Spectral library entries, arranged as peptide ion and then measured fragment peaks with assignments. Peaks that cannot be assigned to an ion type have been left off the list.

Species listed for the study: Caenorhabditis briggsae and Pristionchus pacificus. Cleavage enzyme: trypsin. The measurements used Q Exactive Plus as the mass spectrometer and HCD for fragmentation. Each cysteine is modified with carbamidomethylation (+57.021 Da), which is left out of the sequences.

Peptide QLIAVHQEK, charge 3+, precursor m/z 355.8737
84.045 96 imm(E-H2O)
84.081 212 imm(K-NH3)
86.097 999 imm(L/I)
101.071 91 a1
110.072 166 imm(H)
129.103 179 y1-H2O
130.086 69 y1-NH3
143.118 124 int. AV-CO
147.113 83 y1
157.134 66 int. IA-CO
171.113 44 int. AV
185.129 67 int. IA
214.155 47 a2
224.140 54 b2-H2O
225.125 26 b2-NH3
266.125 42 int. HQ
271.140 205 y4++
320.674 100 y5++
322.697 24 b6-H2O++
337.222 28 b3-H2O
338.207 29 b3-NH3
349.870 497 precursor-H2O+++
386.204 45 y3-H2O
386.726 41 b7-H2O++
387.185 47 y3-NH3
404.214 46 y3
408.261 86 b4-H2O
412.735 140 y7++
451.248 34 b8-H2O++
460.254 33 b8++
507.330 31 b5-H2O
541.274 159 y4
623.312 39 y5-NH3
640.343 57 y5
711.379 90 y6
Certainty: 0.99

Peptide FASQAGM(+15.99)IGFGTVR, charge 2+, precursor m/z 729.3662
101.071 124 imm(Q)
120.081 682 imm(F)
175.119 232 y1
191.118 423 a2
198.088 80 int. SQ-H2O
200.103 50 int. QA
216.098 548 int. SQ
219.113 739 b2
269.126 107 int. ASQ-H2O
274.188 96 y2
287.135 244 int. ASQ
288.135 99 b3-H2O
306.144 164 b3
358.171 92 int. ASQA
375.236 74 y3
416.194 128 b4-H2O
432.257 287 y4
434.203 152 b4
477.248 88 y9++
487.228 77 b5-H2O
505.238 172 b5
512.765 52 y10++
567.790 164 y11-H2O++
576.792 55 y11++
577.294 63 y11++ M+1
579.325 160 y5
588.312 51 y12-CH4SO++
611.308 105 y12-H2O++
620.314 216 y12++
636.347 895 y6
697.362 129 precursor-CH4SO++
709.300 64 b7
720.355 114 precursor-H2O++
749.430 423 y7
889.487 371 y9-CH4SO
896.461 149 y8
953.487 999 y9
960.526 285 y10-CH4SO
1024.526 780 y10
1152.586 125 y11
1239.619 202 y12
Certainty: 0.99

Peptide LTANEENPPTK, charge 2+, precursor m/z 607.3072
84.045 61 imm(E-H2O)
84.081 146 imm(K-NH3)
86.097 999 imm(L/I)
102.055 57 imm(E)
129.103 223 y1-H2O
130.086 88 y1-NH3
145.097 139 int. TA-CO
147.113 379 y1
158.093 106 int. AN-CO
173.092 109 int. TA
186.088 111 int. AN
187.144 695 a2
197.128 386 b2-H2O
215.139 580 b2
216.098 89 int. NE-CO
244.093 85 int. NE
268.165 232 b3-H2O
315.128 57 int. ANE
345.212 86 y3
442.267 749 y4
464.719 75 y8++
512.237 70 b5-NH3
550.764 108 y10++
556.309 143 y5
598.301 174 precursor-H2O++
685.350 269 y6
796.383 81 y7-H2O
814.394 221 y7
928.440 369 y8
982.444 62 y9-NH3
999.474 758 y9
1100.519 157 y10
Certainty: 0.99

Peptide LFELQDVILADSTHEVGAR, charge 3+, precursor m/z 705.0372
175.119 70 y1
199.181 41 int. IL-CO
213.160 54 int. VI
215.103 57 int. DV
215.139 79 int. EL-CO
225.124 53 int. EL-H2O
227.176 34 int. IL
233.165 999 a2
242.150 81 int. LQ
243.133 47 int. EL
244.093 96 int. QD
249.124 66 int. FE-CO
261.160 655 b2
277.119 176 int. FE
303.178 119 y3
328.187 108 int. DVI
343.162 109 int. QDV
353.183 56 int. ELQ-H2O
357.177 69 int. LQD
371.194 35 int. ELQ
390.203 435 b3
428.717 48 y8++
441.271 38 int. DVIL
456.246 106 int. LQDV
503.288 70 b4
521.751 120 y10++
531.286 97 y5
578.292 238 y11++
634.834 276 y12++
667.340 34 y18+++
668.351 96 y6
684.369 154 y13++
741.881 312 y14++
769.396 63 y7
796.907 85 y15-H2O++
797.401 187 y15-NH3++
805.912 290 y15++
856.427 152 y8
862.453 284 y16++
917.969 92 y17-H2O++
926.975 331 y17++
971.455 275 y9
1000.509 71 y18++
1042.493 438 y10
1155.577 416 y11
1268.661 220 y12
1482.762 49 y14
Certainty: 0.99

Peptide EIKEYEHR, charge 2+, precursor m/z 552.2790
84.082 152 imm(K-NH3)
86.097 79 imm(L/I)
110.072 78 imm(H)
175.119 167 y1
215.139 243 a2
242.186 35 int. IK
312.178 221 y2
422.208 35 y6-H2O++
422.702 90 y6-NH3++
431.216 376 y6++
441.221 59 y3
482.261 83 b4-H2O
487.758 161 y7++
543.273 999 precursor-H2O++
604.284 295 y4
733.330 303 y5
Certainty: 0.99